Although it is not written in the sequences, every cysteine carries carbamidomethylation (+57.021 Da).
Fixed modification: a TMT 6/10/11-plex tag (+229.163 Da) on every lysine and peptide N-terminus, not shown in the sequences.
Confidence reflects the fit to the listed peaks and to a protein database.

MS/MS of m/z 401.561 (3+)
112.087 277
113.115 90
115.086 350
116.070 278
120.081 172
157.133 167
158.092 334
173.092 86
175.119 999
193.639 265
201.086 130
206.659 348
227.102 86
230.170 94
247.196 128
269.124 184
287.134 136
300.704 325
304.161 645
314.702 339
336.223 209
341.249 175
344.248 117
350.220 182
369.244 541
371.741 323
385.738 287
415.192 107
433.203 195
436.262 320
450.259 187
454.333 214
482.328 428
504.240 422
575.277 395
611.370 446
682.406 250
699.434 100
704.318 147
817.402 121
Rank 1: RLEAAEER - 99%
Modifications: only the fixed ones; Elemental formula: C47[13C]4H88N15[15N]O17; Matched intensity: 62%; Bond coverage: 7 of 7; Neutral mass: 1201.661 Da; Order not shown by the fragments: none
Peaks accounted for: immonium R-17 112.087; y1-17 158.092; EA-28 internal 173.092; y1 175.119; b1(2+) 193.639; EA internal 201.086; cleaved tag 230.170; y2-17 287.134; y2 304.161; b3(2+) 314.702; b4(2+) 350.220; b5(2+) 385.738; y3-18 415.192; y3 433.203; b6(2+) 450.259; b2-17 482.328; y4 504.240; y5 575.277; b3-17 611.370; b4-17 682.406; b4 699.434; y6 704.318; y7 817.402

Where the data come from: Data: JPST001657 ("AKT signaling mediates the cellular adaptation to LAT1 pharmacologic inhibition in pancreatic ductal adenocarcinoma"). Organism: Homo sapiens. Experimental condition: strain: MIA PaCa-2; material: cells. The proteins underwent trypsin digestion. These spectra were measured on Q Exactive.